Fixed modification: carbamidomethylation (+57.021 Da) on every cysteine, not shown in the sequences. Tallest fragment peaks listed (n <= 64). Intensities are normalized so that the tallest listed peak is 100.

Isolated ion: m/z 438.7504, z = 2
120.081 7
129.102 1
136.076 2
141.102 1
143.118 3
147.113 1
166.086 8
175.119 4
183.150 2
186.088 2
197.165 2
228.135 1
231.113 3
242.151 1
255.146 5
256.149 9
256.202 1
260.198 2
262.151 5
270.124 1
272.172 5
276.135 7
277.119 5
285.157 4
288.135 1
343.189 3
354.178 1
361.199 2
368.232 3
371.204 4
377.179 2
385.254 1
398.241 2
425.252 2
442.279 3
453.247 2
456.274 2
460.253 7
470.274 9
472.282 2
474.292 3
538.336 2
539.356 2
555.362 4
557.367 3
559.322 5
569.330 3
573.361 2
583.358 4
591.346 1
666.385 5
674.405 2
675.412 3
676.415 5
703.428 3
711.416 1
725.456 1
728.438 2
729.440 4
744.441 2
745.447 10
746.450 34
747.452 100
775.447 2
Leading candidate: unknown
Precursor neutral mass: 875.486 Da

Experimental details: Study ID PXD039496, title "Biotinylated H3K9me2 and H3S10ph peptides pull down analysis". In terms of species, the sample is from Mus musculus. Mouse spermatogonial stem cells were differentiated in vitro for 48 h by co-culture with testicular somatic cells, and lysates were used for pull-down with biotinylated histone H3 peptides. Unmodified H3, H3K9me2 and H3S10ph peptide baits (three replicates each) were compared to identify modification-specific binding proteins. Sample details: strain: EGFP-SSC cell line; material: spermatogonial stem cell lysate; treatment: H3K9me2 peptide bait; time: 48 h differentiation co-culture; extract: biotin-streptavidin peptide pull-down, on-bead digest. The protease used was trypsin. Measured on Orbitrap Fusion Lumos. Multiply charged fragments may be listed at their singly charged m/z, since the data were charge-deconvoluted.